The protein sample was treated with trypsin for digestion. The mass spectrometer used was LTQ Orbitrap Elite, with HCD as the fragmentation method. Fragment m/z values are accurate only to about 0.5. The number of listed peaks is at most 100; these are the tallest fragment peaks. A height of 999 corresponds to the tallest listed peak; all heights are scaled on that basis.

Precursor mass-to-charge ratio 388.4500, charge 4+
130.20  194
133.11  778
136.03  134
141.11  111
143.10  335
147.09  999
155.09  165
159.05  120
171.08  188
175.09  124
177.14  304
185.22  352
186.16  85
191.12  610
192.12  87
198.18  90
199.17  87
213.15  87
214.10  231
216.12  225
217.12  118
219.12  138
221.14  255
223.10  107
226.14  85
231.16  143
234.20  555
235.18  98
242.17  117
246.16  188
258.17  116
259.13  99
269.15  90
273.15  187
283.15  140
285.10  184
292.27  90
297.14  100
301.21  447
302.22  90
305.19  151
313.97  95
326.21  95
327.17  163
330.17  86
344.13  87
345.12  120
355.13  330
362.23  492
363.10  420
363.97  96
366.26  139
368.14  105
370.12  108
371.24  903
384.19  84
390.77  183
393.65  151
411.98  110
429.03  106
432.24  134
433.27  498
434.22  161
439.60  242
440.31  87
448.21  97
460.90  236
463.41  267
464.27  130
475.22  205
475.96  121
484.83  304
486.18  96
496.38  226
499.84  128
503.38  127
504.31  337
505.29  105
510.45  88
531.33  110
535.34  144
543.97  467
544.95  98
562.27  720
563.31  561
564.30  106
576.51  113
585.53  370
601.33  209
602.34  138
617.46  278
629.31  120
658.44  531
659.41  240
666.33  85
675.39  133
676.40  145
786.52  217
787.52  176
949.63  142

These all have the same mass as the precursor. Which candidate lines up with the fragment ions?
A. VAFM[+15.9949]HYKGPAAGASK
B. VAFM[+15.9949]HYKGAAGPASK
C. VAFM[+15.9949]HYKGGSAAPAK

It is A, VAFM[+15.9949]HYKGPAAGASK.

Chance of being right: 99%
What each peak is: {"136.03": "imm Y", "143.10": "a2", "147.09": "y1", "171.08": "b2", "216.12": "y2-H2O", "234.20": "y2", "301.21": "y7 2+", "305.19": "y3", "362.23": "y4", "433.27": "y5", "434.22": "y5 M+1", "475.96": "b8 2+", "484.83": "y14 3+", "504.31": "y6", "505.29": "y6 M+1", "543.97": "y11 2+", "601.33": "y7", "617.46": "y12 2+", "658.44": "y8", "786.52": "y9", "949.63": "y10"}